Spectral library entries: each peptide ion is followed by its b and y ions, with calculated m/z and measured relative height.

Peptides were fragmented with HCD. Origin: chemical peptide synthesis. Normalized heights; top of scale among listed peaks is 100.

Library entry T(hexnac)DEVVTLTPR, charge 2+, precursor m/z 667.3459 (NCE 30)
686.420 (100) = y(6)
587.351 (84) = y(5)
914.531 (52) = y(8)
785.488 (37) = y(7)
373.219 (24) = y(3)
272.172 (19) = y(2)
486.303 (18) = y(4)
1029.557 (7) = y(9)
175.119 (6) = y(1)

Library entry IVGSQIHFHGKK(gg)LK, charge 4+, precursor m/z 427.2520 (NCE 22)
498.616 (100) = y(12)+++
531.639 (47) = y(13)+++
747.420 (10) = y(12)++
554.822 (8) = y(8)++
213.160 (7) = b(2)
611.364 (7) = y(9)++
479.609 (6) = y(11)+++
675.394 (5) = y(10)++
718.910 (4) = y(11)++
486.293 (3) = y(7)++
450.598 (2) = y(10)+++
412.759 (1) = y(6)++

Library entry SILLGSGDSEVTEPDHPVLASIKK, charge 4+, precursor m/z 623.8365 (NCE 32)
602.856 (100) = y(11)++
717.901 (80) = y(13)++
201.123 (69) = b(2)
314.207 (51) = b(3)
767.435 (36) = y(14)++
855.566 (29) = y(8)
496.816 (18) = y(9)++
667.377 (13) = y(12)++
1033.524 (13) = y(20)++
1204.705 (13) = y(11)
275.208 (11) = y(2)
147.113 (10) = y(1)
427.292 (9) = b(4)
875.473 (8) = y(16)++
428.287 (7) = y(8)++
831.957 (7) = y(15)++
959.468 (7) = b(10)
475.324 (6) = y(4)
961.497 (6) = y(18)++
546.361 (5) = y(5)
992.625 (5) = y(9)
743.393 (4) = b(8)
554.330 (3) = y(10)++
830.425 (3) = b(9)
932.986 (3) = y(17)++
388.292 (2) = y(3)
402.240 (2) = y(11)+++
484.313 (2) = b(5)
571.345 (2) = b(6)
727.046 (2) = y(21)+++
1005.013 (2) = y(19)++
1434.795 (2) = y(13)
628.366 (1) = b(7)
1333.747 (1) = y(12)

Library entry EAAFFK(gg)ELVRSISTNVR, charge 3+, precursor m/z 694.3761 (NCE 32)
831.968 (100) = y(13)++
758.434 (63) = y(12)++
905.502 (58) = y(14)++
941.021 (43) = y(15)++
637.365 (33) = y(11)++
576.310 (16) = y(5)
201.087 (14) = b(2)
572.844 (13) = y(10)++
466.767 (11) = y(8)++
272.124 (10) = b(3)
516.301 (8) = y(9)++
776.426 (6) = y(7)
175.119 (4) = y(1)
976.539 (4) = y(16)++
419.193 (2) = b(4)
489.278 (2) = y(4)
689.394 (2) = y(6)
932.527 (1) = y(8)

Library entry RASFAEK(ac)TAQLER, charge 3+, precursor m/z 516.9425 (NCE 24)
717.389 (100) = y(6)
616.341 (68) = y(5)
545.304 (48) = y(4)
533.283 (35) = b(5)
662.326 (34) = b(6)
416.719 (29) = b(7)++
467.243 (25) = b(8)++
832.431 (24) = b(7)
417.246 (22) = y(3)
444.251 (21) = y(7)++
462.246 (15) = b(4)
304.162 (14) = y(2)
887.495 (14) = y(7)
661.341 (13) = y(11)++
175.119 (11) = y(1)
359.198 (11) = y(6)++
933.479 (10) = b(8)
308.674 (8) = y(5)++
502.762 (7) = b(9)++
508.772 (7) = y(8)++
1004.516 (4) = b(9)
273.156 (2) = y(4)++
566.791 (2) = b(10)++
623.333 (2) = b(11)++
1016.537 (2) = y(8)

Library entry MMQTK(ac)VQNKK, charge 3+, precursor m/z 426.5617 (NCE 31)
147.113 (100) = y(1)
616.378 (76) = y(5)
887.531 (75) = y(7)
573.819 (60) = y(9)++
517.309 (53) = y(4)
444.269 (49) = y(7)++
389.251 (45) = y(3)
786.483 (39) = y(6)
508.298 (31) = y(8)++
275.208 (24) = y(2)
393.745 (24) = y(6)++
263.088 (17) = b(2)
391.147 (9) = b(3)
492.194 (6) = b(4)
1015.589 (5) = y(8)
308.692 (2) = y(5)++

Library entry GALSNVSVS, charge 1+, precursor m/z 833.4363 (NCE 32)
542.293 (100) = b(6)
242.150 (77) = b(3)
329.182 (51) = b(4)
443.225 (31) = b(5)
629.325 (31) = b(7)
728.394 (14) = b(8)
292.150 (10) = y(3)
205.118 (6) = y(2)
129.066 (4) = b(2)

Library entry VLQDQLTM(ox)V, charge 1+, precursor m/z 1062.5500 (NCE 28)
697.388 (100) = b(6)
584.304 (99) = b(5)
456.245 (85) = b(4)
366.169 (69) = y(3)
341.218 (45) = b(3)
265.122 (44) = y(2)
798.436 (36) = b(7)
945.471 (34) = b(8)
479.253 (23) = y(4)
850.398 (20) = y(7)
213.160 (19) = b(2)
607.312 (19) = y(5)
722.339 (15) = y(6)
963.482 (12) = y(8)